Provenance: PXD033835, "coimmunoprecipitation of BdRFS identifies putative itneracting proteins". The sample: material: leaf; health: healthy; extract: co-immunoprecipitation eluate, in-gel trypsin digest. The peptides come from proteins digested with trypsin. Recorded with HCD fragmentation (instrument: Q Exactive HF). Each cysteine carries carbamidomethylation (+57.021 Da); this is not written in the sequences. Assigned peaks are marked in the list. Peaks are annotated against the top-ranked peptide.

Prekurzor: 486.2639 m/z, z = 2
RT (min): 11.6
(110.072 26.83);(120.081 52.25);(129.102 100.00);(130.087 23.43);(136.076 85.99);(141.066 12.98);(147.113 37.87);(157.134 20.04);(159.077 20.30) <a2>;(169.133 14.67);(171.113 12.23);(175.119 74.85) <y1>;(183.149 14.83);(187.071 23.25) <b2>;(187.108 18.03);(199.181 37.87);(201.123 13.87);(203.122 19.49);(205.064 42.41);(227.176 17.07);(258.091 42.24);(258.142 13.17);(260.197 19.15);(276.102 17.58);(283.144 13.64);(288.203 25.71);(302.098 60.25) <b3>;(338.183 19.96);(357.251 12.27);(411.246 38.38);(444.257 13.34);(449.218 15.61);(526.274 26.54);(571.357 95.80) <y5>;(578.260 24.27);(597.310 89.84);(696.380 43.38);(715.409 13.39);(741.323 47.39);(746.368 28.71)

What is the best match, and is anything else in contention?
ADDVPLSVR - 0.95

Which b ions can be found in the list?
b2 and b3.